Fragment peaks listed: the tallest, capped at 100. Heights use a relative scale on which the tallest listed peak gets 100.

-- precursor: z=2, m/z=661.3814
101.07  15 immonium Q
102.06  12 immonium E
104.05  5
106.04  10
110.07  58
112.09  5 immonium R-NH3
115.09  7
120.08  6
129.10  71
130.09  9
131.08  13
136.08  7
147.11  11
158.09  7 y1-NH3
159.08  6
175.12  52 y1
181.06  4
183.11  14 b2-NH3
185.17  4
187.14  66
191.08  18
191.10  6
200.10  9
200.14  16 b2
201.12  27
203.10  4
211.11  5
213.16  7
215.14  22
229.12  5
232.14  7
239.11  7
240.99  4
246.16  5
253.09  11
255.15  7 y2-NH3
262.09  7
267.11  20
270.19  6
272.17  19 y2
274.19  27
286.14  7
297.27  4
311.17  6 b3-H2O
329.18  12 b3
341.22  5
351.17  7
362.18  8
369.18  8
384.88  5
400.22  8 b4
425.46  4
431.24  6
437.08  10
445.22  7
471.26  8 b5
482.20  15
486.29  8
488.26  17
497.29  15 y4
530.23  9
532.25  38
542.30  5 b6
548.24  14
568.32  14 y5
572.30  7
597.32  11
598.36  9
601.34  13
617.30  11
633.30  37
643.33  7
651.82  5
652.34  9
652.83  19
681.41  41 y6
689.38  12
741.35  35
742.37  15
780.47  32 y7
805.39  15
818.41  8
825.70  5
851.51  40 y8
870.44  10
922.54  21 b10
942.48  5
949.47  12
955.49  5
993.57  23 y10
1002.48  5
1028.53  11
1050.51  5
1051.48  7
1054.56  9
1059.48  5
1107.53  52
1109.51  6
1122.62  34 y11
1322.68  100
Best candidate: AKEAAAVLAPQPR (prob. 99%)
Modifications: none
Molecular formula: C58H100N18O17
Share of listed intensity explained: 27%
Backbone bonds with an ion: 11 of 12
From protein: Gamma-glutamyl phosphate reductase (proA3, A0ABY3ZBM5)
Residues: 18-30
Protein's organism: Streptomyces rimosus
Precursor neutral mass: 1320.748 Da
Residues the ladder does not order: A1-K2

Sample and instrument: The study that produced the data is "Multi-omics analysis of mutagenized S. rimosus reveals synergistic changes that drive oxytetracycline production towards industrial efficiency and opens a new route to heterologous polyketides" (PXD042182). The biological source of the sample is Streptomyces rimosus subsp. rimosus. Recorded for this sample: material: cells. The peptides come from proteins digested with trypsin. Measured on Q Exactive HF. Charge deconvolution was applied to those fragments whose charge was readable.